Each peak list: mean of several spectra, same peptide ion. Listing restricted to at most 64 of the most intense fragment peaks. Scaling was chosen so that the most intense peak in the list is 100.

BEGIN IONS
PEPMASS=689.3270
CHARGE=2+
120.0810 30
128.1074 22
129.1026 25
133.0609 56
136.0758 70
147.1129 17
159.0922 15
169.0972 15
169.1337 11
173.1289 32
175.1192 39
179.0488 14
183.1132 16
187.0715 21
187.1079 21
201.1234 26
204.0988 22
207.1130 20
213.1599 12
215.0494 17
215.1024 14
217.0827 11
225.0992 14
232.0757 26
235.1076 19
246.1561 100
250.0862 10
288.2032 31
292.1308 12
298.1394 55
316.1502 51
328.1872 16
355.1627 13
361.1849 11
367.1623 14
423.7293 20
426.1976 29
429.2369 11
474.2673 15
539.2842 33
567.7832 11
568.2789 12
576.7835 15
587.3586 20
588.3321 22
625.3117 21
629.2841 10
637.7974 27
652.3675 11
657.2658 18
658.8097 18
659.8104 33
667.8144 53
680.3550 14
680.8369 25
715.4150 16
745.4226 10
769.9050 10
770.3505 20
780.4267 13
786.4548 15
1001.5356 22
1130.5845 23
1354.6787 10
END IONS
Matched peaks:
133.0609,y1
136.0758,imm. Y
187.0715,y2-NH3
204.0988,y2
232.0757,b2
367.1623,y3
657.2658,b7
770.3505,b8
Candidate: AC[+57.0215]PAEGAIIQYAN
Assignment confidence: 0.99
Alternatives: none close
Monoisotopic mass: 1376.6395 Da
Share of listed intensity explained: 17%
Bonds covered: 6 of 12
Stretches of unproven order: A1-C2, P3-A7, I9-Q10

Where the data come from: Organism(s): Escherichia coli. MS2 fragmentation method: HCD.